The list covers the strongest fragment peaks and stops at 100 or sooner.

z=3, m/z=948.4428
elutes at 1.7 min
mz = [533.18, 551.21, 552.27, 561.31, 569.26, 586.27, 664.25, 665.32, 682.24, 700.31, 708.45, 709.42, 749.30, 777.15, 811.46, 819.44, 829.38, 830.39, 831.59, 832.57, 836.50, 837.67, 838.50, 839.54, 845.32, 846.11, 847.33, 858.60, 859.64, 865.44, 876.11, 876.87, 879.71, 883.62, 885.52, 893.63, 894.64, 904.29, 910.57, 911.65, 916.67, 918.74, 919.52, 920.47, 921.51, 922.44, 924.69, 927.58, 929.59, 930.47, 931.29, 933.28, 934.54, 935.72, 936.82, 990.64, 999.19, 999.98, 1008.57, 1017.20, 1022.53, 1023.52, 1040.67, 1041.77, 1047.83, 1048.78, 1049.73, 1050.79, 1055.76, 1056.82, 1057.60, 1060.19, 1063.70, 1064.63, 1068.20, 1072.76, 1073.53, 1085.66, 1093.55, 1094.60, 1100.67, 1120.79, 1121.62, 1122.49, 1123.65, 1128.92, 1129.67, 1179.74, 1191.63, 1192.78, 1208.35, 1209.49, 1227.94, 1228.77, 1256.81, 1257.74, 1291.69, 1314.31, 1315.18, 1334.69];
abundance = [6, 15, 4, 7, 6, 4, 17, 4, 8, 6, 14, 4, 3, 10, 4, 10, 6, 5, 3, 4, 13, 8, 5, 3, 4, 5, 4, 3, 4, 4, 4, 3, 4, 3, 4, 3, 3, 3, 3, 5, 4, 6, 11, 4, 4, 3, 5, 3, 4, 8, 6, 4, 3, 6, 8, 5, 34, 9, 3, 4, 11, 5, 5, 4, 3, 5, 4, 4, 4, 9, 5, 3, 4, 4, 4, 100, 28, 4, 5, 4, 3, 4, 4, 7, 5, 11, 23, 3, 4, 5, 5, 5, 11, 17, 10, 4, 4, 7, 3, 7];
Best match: ESDGPTLFC[Carbamidomethyl]FHPASGFAWQFSVLSR [0.99]
Molecular formula: C131H183N33O37S | Intensity explained: 36% | Bonds covered: 11 of 24 | Precursor neutral mass: 2842.307 Da | Residues whose order the peaks leave open: E1-D3, P5-T6, C9-H11, P12-F16, S21-R25
Fragment assignments: 561.31 is y5 | 708.45 is y6 +F | 836.50 is y7 +Q | 1022.53 is y8 +W | 1093.55 is y9 +A | 777.15 is y14(2+) | 999.19 is y17(2+) +C[Carbamidomethyl]FH | 1072.76 is y18(2+) +F | 1128.92 is y19(2+) +L | 1227.94 is y21(2+) +PT | 1256.81 is y22(2+) +G | 700.31 is b7 | 682.24 is b7-H2O | 709.42 is y6+i | 837.67 is y7+i | 1023.52 is y8+i | 1094.60 is y9+i

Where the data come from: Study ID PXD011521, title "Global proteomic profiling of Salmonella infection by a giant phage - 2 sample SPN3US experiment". Protease used: trypsin. The peptides were measured on LTQ Orbitrap Velos. Fragments were measured at unit resolution, so match them within 0.5 m/z.